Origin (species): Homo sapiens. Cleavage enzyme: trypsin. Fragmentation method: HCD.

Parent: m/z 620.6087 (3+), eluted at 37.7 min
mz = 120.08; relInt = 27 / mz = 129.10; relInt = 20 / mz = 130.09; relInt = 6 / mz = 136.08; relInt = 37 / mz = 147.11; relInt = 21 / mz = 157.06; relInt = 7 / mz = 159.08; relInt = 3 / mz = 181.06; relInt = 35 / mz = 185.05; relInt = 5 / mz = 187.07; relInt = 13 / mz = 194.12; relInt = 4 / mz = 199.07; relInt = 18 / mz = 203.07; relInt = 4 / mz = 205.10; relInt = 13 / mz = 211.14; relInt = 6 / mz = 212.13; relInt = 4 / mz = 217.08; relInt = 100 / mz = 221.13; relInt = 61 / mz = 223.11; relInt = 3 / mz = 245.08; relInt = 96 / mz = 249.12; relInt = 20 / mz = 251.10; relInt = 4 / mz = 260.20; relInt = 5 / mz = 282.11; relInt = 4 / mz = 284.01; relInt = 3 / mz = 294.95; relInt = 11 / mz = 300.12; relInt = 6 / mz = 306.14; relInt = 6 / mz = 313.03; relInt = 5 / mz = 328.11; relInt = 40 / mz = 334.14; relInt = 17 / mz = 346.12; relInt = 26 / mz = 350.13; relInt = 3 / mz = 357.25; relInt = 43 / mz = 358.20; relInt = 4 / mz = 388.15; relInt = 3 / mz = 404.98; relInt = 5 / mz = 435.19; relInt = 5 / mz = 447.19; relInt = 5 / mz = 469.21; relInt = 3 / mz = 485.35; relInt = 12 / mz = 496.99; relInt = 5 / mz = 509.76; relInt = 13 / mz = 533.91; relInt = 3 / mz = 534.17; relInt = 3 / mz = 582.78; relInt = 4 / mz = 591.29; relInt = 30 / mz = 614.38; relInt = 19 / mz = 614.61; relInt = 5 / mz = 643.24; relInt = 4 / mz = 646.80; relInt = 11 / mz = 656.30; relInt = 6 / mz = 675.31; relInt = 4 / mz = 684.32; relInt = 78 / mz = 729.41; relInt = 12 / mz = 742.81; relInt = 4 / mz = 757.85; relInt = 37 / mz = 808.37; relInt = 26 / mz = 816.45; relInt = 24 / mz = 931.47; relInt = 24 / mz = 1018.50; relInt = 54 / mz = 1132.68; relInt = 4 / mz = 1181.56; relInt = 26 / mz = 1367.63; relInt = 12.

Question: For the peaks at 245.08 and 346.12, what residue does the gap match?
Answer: Observed 101.04, residue mass 101.05, matched to threonine (T).

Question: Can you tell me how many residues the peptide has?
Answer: Its length is 16 residues.

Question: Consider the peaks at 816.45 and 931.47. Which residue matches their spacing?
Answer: Subtraction gives 115.02, which matches the residue mass of aspartate (D) (115.03).

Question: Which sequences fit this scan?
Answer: DETFGEYSDSDEKPLK, 99%

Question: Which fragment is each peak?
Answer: immonium F = 120.08, y1-H2O = 129.10, y1-NH3 = 130.09, immonium Y = 136.08, y1 = 147.11, internal GE-CO = 159.08, internal SD-H2O = 185.05, internal GE = 187.07, internal SD = 203.07, internal FG = 205.10, internal PL = 211.14, a2 = 217.08, internal TF-CO = 221.13, internal YS-CO = 223.11, b2 = 245.08, internal TF = 249.12, internal YS = 251.10, y2 = 260.20, internal TFG = 306.14, b3-H2O = 328.11, internal FGE = 334.14, b3 = 346.12, internal GEY = 350.13, y3 = 357.25, internal ETFG = 435.19, y4 = 485.35, y9 2+ = 509.76, y10-NH3 2+ = 582.78, y10 2+ = 591.29, y5 = 614.38, p-H2O 3+ = 614.61, y11-H2O 2+ = 646.80, y12-H2O 2+ = 675.31, y12 2+ = 684.32, y6 = 729.41, y13 2+ = 757.85, y14 2+ = 808.37, y7 = 816.45, y8 = 931.47, y9 = 1018.50, y10 = 1181.56, y12 = 1367.63